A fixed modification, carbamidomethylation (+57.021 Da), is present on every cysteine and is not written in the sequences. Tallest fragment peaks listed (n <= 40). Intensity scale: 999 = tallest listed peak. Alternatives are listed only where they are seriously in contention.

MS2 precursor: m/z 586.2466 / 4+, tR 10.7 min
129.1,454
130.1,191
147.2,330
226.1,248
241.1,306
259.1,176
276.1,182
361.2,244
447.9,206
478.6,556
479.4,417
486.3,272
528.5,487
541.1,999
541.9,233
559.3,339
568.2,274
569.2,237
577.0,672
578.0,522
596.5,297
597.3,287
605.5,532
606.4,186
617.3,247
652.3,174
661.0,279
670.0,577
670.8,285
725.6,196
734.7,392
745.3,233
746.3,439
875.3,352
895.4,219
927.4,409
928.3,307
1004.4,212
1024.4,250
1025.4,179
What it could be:
* SQ(+0.98)REDEEEEEGENYQKGER - 85%
PTMs: deamidation on Q2
Monoisotopic mass: 2340.9578 Da
Precursor error: -0.2 ppm
Intensity explained: 34%
Backbone bonds with an ion: 8 of 18
Protein: Secretogranin-1 (CHGB, P05060)
Residues: 160-178
Taxon: Homo sapiens
Observed mass: 2340.957 Da
Order taken from the database: S1-E6, G11-E12, N13-Q15, G17-R19
Marked peaks:
y3	361.2
y7^2	447.9
y9^2	541.1
y10^2	605.5
y5 or b5	617.3
y11^2	670.0
y12^2	734.7
b6	746.3
b7	875.3
b15^2	927.4
b8	1004.4

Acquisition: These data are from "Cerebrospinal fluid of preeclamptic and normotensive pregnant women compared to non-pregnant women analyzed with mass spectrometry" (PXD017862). Organism: Homo sapiens. The study asks whether pregnancy-related proteins in cerebrospinal fluid are associated with preeclampsia. CSF collected at spinal anesthesia from preeclamptic women, normotensive pregnant women and non-pregnant women was compared by label-free proteomics. Sample conditions: material: cerebrospinal fluid; clinical group: non-pregnant. Proteins were cut into peptides with trypsin. Instrument and fragmentation method: Orbitrap Fusion Lumos, HCD. Fragments were measured at unit resolution, so match them within 0.5 m/z.